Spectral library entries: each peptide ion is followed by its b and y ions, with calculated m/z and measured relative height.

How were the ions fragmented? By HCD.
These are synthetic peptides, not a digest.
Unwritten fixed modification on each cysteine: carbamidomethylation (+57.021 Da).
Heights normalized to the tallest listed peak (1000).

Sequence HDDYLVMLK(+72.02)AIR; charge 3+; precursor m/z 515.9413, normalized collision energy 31
175.1190:333 y1
253.0931:97 b2
280.1818:100 y4^2+
288.2030:115 y2
322.6374:20 b5^2+
336.7238:220 y5^2+
359.2401:526 y3
368.1201:160 b3
372.1716:13 b6^2+
402.2440:36 y6^2+
531.1834:653 b4
559.3562:937 y4
594.2919:4 b9^2+
629.8105:15 b10^2+
644.2675:1000 b5
672.4403:794 y5
686.3525:13 b11^2+
743.3359:679 b6
803.4808:893 y6
874.3763:137 b7
902.5492:157 y7
987.4604:63 b8
1187.5765:10 b9
1258.6136:10 b10

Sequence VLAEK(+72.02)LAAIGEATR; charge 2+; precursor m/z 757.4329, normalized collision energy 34
175.1190:78 y1
213.1598:310 b2
276.1666:28 y2
284.1969:120 b3
347.2037:103 y3
413.2395:52 b4
476.2463:45 y4
533.2678:446 y5
551.3168:13 y10^2+
613.3555:61 b5
646.3519:275 y6
717.3890:475 y7
726.4396:24 b6
788.4261:1000 y8
797.4767:22 b7
868.5139:27 b8
901.5101:776 y9
1101.6262:359 y10
1230.6688:252 y11
1301.7059:342 y12
1414.7900:13 y13

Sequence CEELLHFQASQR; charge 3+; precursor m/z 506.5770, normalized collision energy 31
175.1190:346 y1
290.0805:275 b2
303.1775:70 y2
368.6905:39 y6^2+
390.2096:188 y3
391.6787:66 b6^2+
419.1231:210 b3
437.2199:917 y7^2+
461.2467:490 y4
465.2129:30 b7^2+
493.7620:396 y8^2+
532.2072:158 b4
550.3040:215 y9^2+
589.3052:517 y5
614.8253:550 y10^2+
645.2913:72 b5
679.3466:241 y11^2+
736.3737:1000 y6
782.3502:36 b6
873.4326:372 y7
929.4186:20 b7
986.5167:55 y8
1057.4772:2 b8
1099.6007:8 y9
1128.5143:1 b9
1228.6433:1 y10

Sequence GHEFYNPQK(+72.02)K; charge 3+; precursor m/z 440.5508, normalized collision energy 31
147.1128:288 y1
195.0876:290 b2
236.1030:15 b4^2+
286.6738:1000 y4^2+
324.1302:777 b3
347.2289:383 y2
423.1825:352 b7^2+
471.1987:588 b4
475.2875:164 y3
572.3402:922 y4
587.2698:14 b9^2+
634.2620:161 b5
686.3832:60 y5
748.3049:150 b6

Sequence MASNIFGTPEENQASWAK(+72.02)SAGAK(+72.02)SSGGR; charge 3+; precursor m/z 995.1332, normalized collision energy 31
175.1190:131 y1
203.0849:71 b2
232.1404:60 y2
289.1619:221 y3
290.1169:40 b3
376.1939:336 y4
404.1598:180 b4
463.2259:691 y5
517.2439:311 b5
575.2966:160 y11^2+
663.3420:617 y6
703.8548:14 y13^2+
721.3338:175 b7
734.3792:272 y7
791.4006:960 y8
822.3815:120 b8
862.4377:592 y9
949.4697:1000 y10
968.4614:70 y18^2+
1032.9827:15 y19^2+
1061.4810:24 b19^2+
1081.5090:196 y20^2+
1149.5858:533 y11
1220.6229:329 y12
1406.7023:150 y13
1419.6208:61 b13
1493.7343:183 y14
1564.7714:83 y15

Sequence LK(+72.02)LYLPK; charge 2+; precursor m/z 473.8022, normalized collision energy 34
147.1128:163 y1
244.1656:1000 y2
314.2074:376 b2
357.2496:177 y3
417.2602:20 y6^2+
427.2915:199 b3
520.3130:100 y4
590.3548:104 b4
633.3970:246 y5
833.5131:185 y6

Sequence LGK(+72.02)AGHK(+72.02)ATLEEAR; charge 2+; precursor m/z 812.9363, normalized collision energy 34
175.1190:399 y1
246.1561:364 y2
371.2289:633 b3
375.1987:210 y3
395.2087:91 y7^2+
442.2660:60 b4
504.2412:162 y4
563.7962:362 y9^2+
592.3069:192 y10^2+
617.3253:173 y5
627.8255:312 y11^2+
636.3464:366 b6
718.3730:375 y6
727.8835:207 y12^2+
756.3943:398 y13^2+
789.4101:936 y7
836.4625:240 b7
907.4996:120 b8
989.5262:1000 y8
1008.5472:61 b9
1121.6313:76 b10
1126.5851:329 y9
1183.6066:962 y10
1250.6740:80 b11
1254.6437:620 y11
1379.7166:88 b12

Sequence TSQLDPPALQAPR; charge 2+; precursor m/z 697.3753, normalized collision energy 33
175.1190:50 y1
189.0870:27 b2
272.1717:31 y2
317.1456:72 b3
343.2088:28 y3
376.7243:35 y7^2+
425.2507:169 y8^2+
430.2296:27 b4
471.2674:23 y4
545.2566:27 b5
584.3515:22 y5
655.3886:14 y6
739.3621:8 b7
752.4413:105 y7
810.3992:7 b8
849.4941:1000 y8
923.4833:7 b9
964.5211:102 y9
1077.6051:36 y10
1205.6637:4 y11

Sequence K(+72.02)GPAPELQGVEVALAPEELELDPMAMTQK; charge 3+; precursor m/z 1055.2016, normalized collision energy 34
147.1128:94 y1
258.1448:216 b2
275.1714:115 y2
355.1976:71 b3
376.2191:396 y3
426.2347:344 b4
475.7507:174 b9^2+
507.2596:208 y4
525.2849:155 b10^2+
578.2966:179 y5
589.8062:195 b11^2+
639.3405:102 b12^2+
652.3301:111 b6
674.8590:48 b13^2+
765.4141:175 b7
806.3899:1000 y7
893.4727:217 b8
921.4169:242 y8
950.4942:203 b9
1034.5009:168 y9
1049.5626:214 b10
1163.5435:270 y10
1178.6052:508 b11
1179.6074:424 b22^2+
1276.6276:98 y11
1277.6736:142 b12
1348.7107:152 b13
1532.8319:117 b15
1631.7655:201 y14

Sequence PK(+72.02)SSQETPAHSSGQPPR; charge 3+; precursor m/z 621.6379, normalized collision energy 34
149.5917:1000 b2^2+
175.1190:73 y1
272.1717:88 y2
298.1761:142 b2
321.1719:44 y6^2+
369.2245:71 y3
433.2174:158 y8^2+
468.7359:44 y9^2+
517.2623:102 y10^2+
567.7861:85 y11^2+
568.2725:82 b10^2+
641.3365:132 y6
728.3686:238 y7
783.3688:120 y15^2+
830.3890:66 b7
865.4275:77 y8
1033.5173:238 y10

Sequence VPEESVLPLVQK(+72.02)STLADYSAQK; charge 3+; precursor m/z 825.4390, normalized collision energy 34
147.1128:284 y1
197.1284:165 b2
275.1714:159 y2
326.1711:61 b3
346.2085:251 y3
433.2405:325 y4
455.2137:91 b4
542.2457:336 b5
596.3038:368 y5
641.3141:237 b6
642.3275:134 y11^2+
696.3926:316 b12^2+
711.3308:433 y6
754.3981:1000 b7
782.3679:752 y7
895.4520:353 y8
964.5350:565 b9
996.4996:511 y9
1063.6034:268 b10
1083.5317:873 y10
1191.6620:196 b11
1283.6478:251 y11
1411.7063:107 y12

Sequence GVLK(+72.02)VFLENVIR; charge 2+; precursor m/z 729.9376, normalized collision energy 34
157.0972:92 b2
175.1190:349 y1
270.1812:76 b3
372.2242:52 y6^2+
415.2627:172 b7^2+
470.2973:104 b4
501.3144:140 y4
630.3569:172 y5
743.4410:227 y6
890.5094:1000 y7
989.5778:903 y8
1189.6940:239 y9
1302.7780:83 y10

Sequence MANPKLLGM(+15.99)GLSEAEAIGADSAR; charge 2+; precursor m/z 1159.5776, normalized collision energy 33
175.1190:442 y1
333.1881:356 y3
448.2150:108 y4
576.2736:781 y6
689.3577:271 y7
747.3486:83 y15^2+
760.3948:348 y8
889.4374:126 y9
960.4745:249 y10
1029.5220:1000 b10
1089.5171:216 y11
1142.6061:302 b11
1176.5491:512 y12
1346.6547:406 y14
1493.6901:119 y15
1550.7115:367 y16
1663.7955:189 y17
1776.8796:99 y18